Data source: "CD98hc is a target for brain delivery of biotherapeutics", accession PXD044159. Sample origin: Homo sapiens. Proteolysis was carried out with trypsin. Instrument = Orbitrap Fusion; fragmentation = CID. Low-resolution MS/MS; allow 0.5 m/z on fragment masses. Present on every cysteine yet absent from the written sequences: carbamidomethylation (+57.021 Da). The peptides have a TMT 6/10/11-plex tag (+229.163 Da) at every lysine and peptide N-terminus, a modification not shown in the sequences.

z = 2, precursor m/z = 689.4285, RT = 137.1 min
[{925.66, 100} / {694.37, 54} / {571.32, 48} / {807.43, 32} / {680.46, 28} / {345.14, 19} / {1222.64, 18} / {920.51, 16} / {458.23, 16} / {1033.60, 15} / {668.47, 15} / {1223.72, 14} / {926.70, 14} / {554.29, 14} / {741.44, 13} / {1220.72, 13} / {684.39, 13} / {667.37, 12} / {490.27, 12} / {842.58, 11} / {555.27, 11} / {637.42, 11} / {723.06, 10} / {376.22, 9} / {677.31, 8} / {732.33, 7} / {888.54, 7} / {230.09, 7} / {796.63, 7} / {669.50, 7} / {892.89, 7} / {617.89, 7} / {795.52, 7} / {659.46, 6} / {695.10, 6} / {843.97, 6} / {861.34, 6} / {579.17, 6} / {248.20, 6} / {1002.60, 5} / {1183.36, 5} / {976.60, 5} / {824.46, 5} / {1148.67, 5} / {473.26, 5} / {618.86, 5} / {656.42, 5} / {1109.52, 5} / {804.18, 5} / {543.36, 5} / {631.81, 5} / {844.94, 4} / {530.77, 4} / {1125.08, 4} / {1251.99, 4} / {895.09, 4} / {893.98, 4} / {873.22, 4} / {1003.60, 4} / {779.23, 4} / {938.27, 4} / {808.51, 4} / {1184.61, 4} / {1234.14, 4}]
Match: DLLLGFNK - very strong
Mods: only the fixed ones; Formula: C59[13C]8H110N12[15N]2O16; Calculated mass: 1376.8433 Da; Mass error: -0.6 ppm; Share of listed intensity explained: 48%; Bonds covered: 7 of 7; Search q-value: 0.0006; From protein: Integral membrane protein 2A (ITM2A, O43736); Taxon: Homo sapiens; Residues whose order the peaks leave open: none
Annotation:
345.14  b1
376.22  y1
458.23  b2
473.26  y2-NH3
490.27  y2
543.36  a3
554.29  b3-NH3
571.32  b3
637.42  y3
656.42  a4
667.37  b4-NH3
677.31  y4-NH3
680.46  precursor-H2O++
684.39  b4
694.37  y4
741.44  b5
807.43  y5
808.51  y5 13C
888.54  b6
920.51  y6
1002.60  b7
1003.60  b7 13C
1033.60  y7